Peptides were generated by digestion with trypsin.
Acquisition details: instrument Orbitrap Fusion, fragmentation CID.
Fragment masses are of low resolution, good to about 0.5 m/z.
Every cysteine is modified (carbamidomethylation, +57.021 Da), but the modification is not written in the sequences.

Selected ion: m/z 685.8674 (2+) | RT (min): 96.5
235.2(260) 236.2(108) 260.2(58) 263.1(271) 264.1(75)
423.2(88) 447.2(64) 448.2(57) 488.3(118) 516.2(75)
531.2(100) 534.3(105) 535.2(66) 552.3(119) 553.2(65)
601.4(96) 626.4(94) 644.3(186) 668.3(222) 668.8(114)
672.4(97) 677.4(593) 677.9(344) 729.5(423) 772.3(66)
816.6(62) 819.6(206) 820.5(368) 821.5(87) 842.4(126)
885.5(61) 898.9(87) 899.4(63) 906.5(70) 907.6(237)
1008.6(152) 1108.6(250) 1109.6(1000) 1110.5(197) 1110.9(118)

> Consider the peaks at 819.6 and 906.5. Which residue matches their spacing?
The gap is 86.9, which matches serine (S), residue mass 87.0.

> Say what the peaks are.
260.2 is y(2) | 423.2 is y(3) | 819.6 is y(6) | 906.5 is y(7) | 1108.6 is y(9) | 263.1 is b(2) | 552.3 is b(5) | 447.2 is b(4)-H2O | 534.3 is b(5)-H2O | 235.2 is a(2) | 677.4 is p-H2O++

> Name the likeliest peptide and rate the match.
YVTTSPWLYIK
Conf.: 0.99